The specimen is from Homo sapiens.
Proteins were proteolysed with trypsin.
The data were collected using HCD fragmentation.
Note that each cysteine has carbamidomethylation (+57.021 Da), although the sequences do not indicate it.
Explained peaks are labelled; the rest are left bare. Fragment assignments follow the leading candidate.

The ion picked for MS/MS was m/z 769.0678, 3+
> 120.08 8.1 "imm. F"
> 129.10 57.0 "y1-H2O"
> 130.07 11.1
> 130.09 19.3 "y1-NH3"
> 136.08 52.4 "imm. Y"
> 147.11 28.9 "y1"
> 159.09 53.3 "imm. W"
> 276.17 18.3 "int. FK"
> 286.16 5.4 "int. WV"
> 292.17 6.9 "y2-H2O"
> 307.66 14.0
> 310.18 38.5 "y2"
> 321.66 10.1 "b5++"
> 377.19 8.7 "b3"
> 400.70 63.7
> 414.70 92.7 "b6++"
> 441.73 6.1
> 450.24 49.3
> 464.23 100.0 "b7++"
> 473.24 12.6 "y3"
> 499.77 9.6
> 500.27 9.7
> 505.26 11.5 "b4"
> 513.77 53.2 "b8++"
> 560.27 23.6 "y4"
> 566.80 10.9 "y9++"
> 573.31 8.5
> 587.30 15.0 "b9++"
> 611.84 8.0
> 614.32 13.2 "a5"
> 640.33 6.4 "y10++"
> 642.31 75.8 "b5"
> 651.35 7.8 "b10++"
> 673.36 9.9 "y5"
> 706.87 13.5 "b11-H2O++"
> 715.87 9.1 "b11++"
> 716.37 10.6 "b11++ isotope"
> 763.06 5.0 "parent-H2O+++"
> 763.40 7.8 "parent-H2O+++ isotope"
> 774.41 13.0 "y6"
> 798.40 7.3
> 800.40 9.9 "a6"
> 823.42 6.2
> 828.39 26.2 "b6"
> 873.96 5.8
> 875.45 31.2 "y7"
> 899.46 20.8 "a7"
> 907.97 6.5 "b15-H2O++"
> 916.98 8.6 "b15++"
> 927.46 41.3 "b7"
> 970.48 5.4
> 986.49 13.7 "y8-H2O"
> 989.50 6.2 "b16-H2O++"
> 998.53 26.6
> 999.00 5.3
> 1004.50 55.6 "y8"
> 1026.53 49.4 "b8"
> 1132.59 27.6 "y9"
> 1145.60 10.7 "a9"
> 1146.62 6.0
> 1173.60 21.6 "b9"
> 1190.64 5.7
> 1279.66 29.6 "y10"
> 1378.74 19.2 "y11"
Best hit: GYRQHWVVFKETTLSYYK
Match confidence: confident
Molecular formula: C110H157N27O28
Precursor mass error: +5.4 ppm
Bond coverage: 15 of 17
Protein: Fermitin family homolog 3 (FERMT3, Q86UX7)
Observed mass: 2304.182 Da